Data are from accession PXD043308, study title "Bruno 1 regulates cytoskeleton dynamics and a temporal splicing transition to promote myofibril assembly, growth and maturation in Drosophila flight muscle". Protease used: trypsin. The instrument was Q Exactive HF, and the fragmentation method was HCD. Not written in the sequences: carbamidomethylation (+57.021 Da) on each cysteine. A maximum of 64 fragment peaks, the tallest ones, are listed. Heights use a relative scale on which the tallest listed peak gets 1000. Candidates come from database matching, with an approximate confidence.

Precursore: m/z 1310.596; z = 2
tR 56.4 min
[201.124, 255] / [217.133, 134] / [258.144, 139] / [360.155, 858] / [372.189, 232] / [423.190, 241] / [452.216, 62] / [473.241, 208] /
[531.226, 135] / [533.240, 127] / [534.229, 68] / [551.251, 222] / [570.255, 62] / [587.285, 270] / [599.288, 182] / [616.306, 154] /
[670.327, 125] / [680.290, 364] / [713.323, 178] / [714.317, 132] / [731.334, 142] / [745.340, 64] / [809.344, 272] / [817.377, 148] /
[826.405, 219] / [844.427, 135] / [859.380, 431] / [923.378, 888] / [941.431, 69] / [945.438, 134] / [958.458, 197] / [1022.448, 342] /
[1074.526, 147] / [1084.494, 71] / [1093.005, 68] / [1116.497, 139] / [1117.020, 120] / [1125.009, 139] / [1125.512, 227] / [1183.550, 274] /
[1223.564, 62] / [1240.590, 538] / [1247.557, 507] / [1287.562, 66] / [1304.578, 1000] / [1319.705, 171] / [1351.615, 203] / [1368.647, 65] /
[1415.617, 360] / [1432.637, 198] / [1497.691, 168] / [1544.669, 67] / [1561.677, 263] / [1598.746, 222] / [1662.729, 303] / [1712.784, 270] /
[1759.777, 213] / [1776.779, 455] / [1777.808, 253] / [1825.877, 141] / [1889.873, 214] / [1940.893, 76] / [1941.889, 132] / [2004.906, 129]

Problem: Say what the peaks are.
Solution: 423.19 is y(3) +M[+15.9949]EK; 551.25 is y(4) +Q; 680.29 is y(5) +E; 809.34 is y(6) +E; 923.38 is y(7) +N; 1022.45 is y(8) +V; 1247.56 is y(10) +PQ; 1304.58 is y(11) +G; 1432.64 is y(12) +Q; 1561.68 is y(13) +E; 1662.73 is y(14) +T; 1776.78 is y(15) +N; 1889.87 is y(16) +L; 945.44 is y(16) 2+; 2004.91 is y(17) +D; 1125.01 is y(19) 2+ +PF; 201.12 is b(2) +TV; 258.14 is b(3) +G; 372.19 is b(4) +N; 616.31 is b(6) +PF; 731.33 is b(7) +D; 844.43 is b(8) +L; 958.46 is b(9) +N; 1598.75 is b(15); 1940.89 is b(18) +VNE; 533.24 is y(4)-H2O; 534.23 is y(4)-NH3; 745.34 is y(6)-CH4SO; 859.38 is y(7)-CH4SO; 1287.56 is y(11)-NH3; 1368.65 is y(12)-CH4SO; 1415.62 is y(12)-NH3; 1497.69 is y(13)-CH4SO; 1544.67 is y(13)-NH3; 1712.78 is y(15)-CH4SO; 1759.78 is y(15)-NH3; 1093.01 is y(19)-CH4SO 2+; 1116.50 is y(19)-NH3 2+; 452.22 is b(5)-NH3; 599.29 is b(6)-NH3; 713.32 is b(7)-H2O; 714.32 is b(7)-NH3; 826.41 is b(8)-H2O; 941.43 is b(9)-NH3; 360.16 is int PFD; 473.24 is int PFDL; 587.29 is int PFDLN; 1125.51 is y(19) 2+ isotope; 1941.89 is b(18) isotope

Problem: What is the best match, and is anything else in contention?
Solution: TVGNPFDLNTEQGPQVNEEQM[+15.9949]EK, very high

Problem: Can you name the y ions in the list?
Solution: y3, y4, y5, y6, y7, y8, y10, y11, y12, y13, y14, y15, y16, y17 and y19.

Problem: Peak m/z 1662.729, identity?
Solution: The ion observed at m/z 1662.729 is y(14). It represents the last 14 residues (TEQGPQVNEEQMEK), charge 1+.

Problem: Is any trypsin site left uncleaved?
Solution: None present.